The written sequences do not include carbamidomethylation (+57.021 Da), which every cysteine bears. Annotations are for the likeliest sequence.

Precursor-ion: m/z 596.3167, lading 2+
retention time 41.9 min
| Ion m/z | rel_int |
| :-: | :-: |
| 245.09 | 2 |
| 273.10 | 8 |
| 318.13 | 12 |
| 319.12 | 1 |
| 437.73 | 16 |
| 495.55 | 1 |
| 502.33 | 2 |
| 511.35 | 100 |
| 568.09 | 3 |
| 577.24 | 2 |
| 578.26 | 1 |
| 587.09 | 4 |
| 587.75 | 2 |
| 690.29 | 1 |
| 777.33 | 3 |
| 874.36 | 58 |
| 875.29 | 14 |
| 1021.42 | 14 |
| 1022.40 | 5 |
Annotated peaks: 318.13 (b3), 437.73 (y8++), 511.35 (y9++), 577.24 (y5), 587.09 (parent-H2O++), 690.29 (y6), 777.33 (y7), 874.36 (y8), 875.29 (y8 isotope), 1021.42 (y9), 1022.40 (y9 isotope)
Suggested sequence: AVFPSLDDISK
Posterior probability: 0.99
PTMs: none; Molecular formula: C54H86N12O18; Precursor mass error: +0.5 ppm; Measured neutral mass: 1190.619 Da

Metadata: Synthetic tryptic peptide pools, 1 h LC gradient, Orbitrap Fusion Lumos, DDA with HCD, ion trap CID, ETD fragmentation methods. Conditions of this sample: run type: standard; material: synthetic tryptic peptide pool. Fragmentation technique: CID. Expect fragment mass errors of up to 0.5 m/z. These are synthetic peptides, not a digest.